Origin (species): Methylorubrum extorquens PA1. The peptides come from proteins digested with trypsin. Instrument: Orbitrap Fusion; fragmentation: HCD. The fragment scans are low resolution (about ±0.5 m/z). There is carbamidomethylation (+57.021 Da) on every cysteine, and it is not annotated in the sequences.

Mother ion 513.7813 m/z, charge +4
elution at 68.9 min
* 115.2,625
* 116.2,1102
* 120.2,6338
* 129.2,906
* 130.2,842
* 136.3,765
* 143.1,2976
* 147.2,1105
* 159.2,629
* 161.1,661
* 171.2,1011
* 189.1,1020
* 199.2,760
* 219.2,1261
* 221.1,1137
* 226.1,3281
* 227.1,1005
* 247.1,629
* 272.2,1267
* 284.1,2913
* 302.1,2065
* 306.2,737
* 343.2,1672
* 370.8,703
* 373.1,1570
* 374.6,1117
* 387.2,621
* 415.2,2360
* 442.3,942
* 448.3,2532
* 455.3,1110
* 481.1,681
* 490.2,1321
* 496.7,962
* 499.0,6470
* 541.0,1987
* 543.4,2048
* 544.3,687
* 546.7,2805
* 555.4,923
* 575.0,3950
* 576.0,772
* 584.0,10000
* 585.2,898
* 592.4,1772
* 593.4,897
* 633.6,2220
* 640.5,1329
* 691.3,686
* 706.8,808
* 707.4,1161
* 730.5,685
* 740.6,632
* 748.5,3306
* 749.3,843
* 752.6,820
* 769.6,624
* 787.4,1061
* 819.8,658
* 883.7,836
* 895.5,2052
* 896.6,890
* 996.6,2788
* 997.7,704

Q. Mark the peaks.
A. y11^2 = 584.0, y9^2 = 499.0, Imm-F = 120.2, y11-H2O^2 = 575.0, y7 = 748.5, y2 = 284.1, y9 = 996.6, y8^2 = 448.3, b4 = 415.2, y12^2 = 633.6, b3 = 302.1, y8 = 895.5, y5 = 592.4, b6 = 640.5, y4 = 455.3, y1 = 147.2, b7 = 787.4, b2 = 189.1, b2-H2O or y3^2 = 171.2, y10^2 = 555.4, y1-H2O = 129.2, y5 M+1 = 593.4, y8 M+1 = 896.6, y7 M+1 = 749.3, y9 M+1 = 997.7, y10^3 = 370.8, y6 = 691.3, y7-H2O = 730.5, a2 = 161.1, y15^2 = 819.8, b7-H2O = 769.6

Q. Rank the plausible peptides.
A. STILPQFVGITFGVHNGHK
Probability correct: 99%

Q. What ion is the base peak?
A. The ion y11^2 gives the peak at m/z 584.0; it corresponds to the last 11 residues (GITFGVHNGHK), charge 2+.